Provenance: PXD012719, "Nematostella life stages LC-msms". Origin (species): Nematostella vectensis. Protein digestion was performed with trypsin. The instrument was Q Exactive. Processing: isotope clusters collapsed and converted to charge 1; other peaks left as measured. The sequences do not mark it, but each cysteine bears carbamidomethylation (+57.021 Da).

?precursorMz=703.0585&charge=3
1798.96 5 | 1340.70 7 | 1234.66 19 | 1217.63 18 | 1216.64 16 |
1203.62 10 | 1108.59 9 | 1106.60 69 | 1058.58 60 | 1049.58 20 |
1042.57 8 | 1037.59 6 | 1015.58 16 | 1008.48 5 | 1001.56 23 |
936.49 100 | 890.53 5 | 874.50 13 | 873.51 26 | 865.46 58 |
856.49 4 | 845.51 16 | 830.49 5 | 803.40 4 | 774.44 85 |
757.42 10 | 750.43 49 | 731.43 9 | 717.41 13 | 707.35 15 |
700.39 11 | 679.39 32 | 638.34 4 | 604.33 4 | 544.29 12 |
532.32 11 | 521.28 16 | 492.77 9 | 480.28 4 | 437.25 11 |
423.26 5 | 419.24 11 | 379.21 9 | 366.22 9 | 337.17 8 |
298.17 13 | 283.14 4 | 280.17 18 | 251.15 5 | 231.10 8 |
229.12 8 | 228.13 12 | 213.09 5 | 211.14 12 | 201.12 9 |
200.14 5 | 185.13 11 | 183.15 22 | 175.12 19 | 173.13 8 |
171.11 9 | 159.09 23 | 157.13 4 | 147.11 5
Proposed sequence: [Carbamyl]-HRPIGIGVQGLADAFILMR [0.85] or none of these [0.15]
PTMs: carbamylation on the N-terminus
Mass error: +0.8 ppm
Explained intensity: 76%
Bond coverage: 14 of 18
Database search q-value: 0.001
Protein's organism: Nematostella vectensis
Precursor neutral mass: 2106.154 Da
Identified fragments: 157.13: internal-LA-28 | 171.11: internal-IG | 175.12: y1 | 183.15: internal-PI-28 | 185.13: internal-LA | 200.14: internal-VQ-28 | 211.14: internal-PI | 228.13: internal-VQ | 337.17: b2 | 379.21: b7-17^2 | 419.24: y3 | 437.25: b8^2 | 492.77: b9-17^2 | 521.28: b10-17^2 | 532.32: y4 | 604.33: b5 | 679.39: y5 | 700.39: b6-17 | 717.41: b6 | 750.43: y6 | 757.42: b7-17 | 774.44: b7 | 845.51: a8 | 856.49: b8-17 | 865.46: y7 | 873.51: b8 | 936.49: y8 | 1001.56: b9 | 1049.58: y9 | 1058.58: b10 | 1106.60: y10 | 1216.64: y11-18 | 1217.63: y11-17 | 1234.66: y11 | 1340.70: b13-17